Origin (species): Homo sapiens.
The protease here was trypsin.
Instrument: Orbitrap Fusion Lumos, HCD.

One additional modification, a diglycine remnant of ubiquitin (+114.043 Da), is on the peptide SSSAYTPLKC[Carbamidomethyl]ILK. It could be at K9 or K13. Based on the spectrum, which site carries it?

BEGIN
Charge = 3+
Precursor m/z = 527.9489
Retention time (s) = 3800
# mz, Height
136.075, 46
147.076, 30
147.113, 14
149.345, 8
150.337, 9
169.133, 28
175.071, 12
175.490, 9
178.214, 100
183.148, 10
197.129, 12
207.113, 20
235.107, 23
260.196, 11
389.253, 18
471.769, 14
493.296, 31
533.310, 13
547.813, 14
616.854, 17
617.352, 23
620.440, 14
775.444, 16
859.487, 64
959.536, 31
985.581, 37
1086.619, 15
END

The modification resides on K9; written in full, SSSAYTPLK[GG]C[Carbamidomethyl]ILK. Checked against y1 at 147.113, y2 at 260.196 and y4 at 533.310: K9 fits, no fit for K13.

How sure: near certain, 99%
Annotated peaks: 136.075 is imm Y, 147.076 is a2, 147.113 is y1, 175.071 is b2, 260.196 is y2, 493.296 is y7++, 533.310 is y4, 775.444 is y5, 985.581 is y7, 1086.619 is y8